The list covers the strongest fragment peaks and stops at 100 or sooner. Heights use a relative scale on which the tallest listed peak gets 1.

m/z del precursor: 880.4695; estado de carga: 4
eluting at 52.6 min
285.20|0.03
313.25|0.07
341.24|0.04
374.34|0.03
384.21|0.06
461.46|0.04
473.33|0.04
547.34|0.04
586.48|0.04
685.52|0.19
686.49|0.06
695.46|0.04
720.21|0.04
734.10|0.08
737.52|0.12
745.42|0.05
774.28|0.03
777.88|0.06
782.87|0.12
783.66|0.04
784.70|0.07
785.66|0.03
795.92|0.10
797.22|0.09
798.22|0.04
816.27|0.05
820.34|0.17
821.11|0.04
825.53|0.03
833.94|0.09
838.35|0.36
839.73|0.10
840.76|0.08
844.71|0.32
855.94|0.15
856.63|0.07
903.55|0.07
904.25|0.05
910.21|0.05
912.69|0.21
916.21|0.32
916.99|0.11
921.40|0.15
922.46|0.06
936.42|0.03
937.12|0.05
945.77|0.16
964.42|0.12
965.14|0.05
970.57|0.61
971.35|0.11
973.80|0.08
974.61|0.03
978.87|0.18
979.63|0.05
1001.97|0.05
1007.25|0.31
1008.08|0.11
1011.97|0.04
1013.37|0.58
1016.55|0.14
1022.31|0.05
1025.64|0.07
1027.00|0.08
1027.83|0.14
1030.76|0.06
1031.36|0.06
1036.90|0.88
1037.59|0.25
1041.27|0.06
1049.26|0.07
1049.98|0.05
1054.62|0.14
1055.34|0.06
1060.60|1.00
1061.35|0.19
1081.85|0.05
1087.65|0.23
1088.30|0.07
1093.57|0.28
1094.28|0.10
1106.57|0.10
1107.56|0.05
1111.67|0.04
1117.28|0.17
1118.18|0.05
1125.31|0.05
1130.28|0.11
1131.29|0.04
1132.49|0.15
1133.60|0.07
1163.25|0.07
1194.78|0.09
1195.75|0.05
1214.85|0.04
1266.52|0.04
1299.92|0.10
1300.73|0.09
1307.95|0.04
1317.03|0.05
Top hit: VAAVAAQYITGQHRPDFTPGMITGDHVVIVNIK
Confidence in the match: 0.99
Elemental formula: C158H252N44O45S
Precursor mass error: -0.4 ppm
Intensity explained: 46%
Source protein: 50S ribosomal protein L13, putative (Tb04.5E12.380, Q580D5)
Taxon: Trypanosoma brucei
Measured neutral mass: 3517.849 Da
Order taken from the database: V1-A2, A3-V4, A5-Y8, I9-T10, G11-R14, P15-T18, P19-G20, G24-D25, H26-V27, N31-K33
Fragment matches:
b4	341.24
y3	374.34
y4	473.33
y5	586.48
y6	685.52
y6+i	686.49
b8	774.28
y21(3+) or b15(2+)	782.87
y15(2+)	797.22
y23(3+)	844.71
y25(3+)	916.21
y8 or y17(2+)	921.40
b27(3+)	945.77
b18(2+) or y26-H2O(3+)	964.42
y26(3+) or b10-H2O	970.57
y18(2+) or b28(3+)	978.87
b29(3+)	1016.55
y19(2+)	1027.00
y28(3+) or y9	1036.90
b20(2+)	1041.27
y29(3+)	1060.60
y10	1093.57
b21(2+)	1106.57
y31(3+)	1117.28
b22(2+)	1163.25
y11	1194.78
y11+i	1195.75
b25(2+)	1299.92

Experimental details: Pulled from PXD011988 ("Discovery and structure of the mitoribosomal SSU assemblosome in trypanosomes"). Sample from Trypanosoma brucei brucei TREU927. The sample: strain: TREU927; material: affinity-purified mitoribosomal small subunit assembly intermediate. The protease here was trypsin. Tandem mass spectra were obtained on LTQ Orbitrap Elite. The fragment scans are low resolution (about ±0.5 m/z).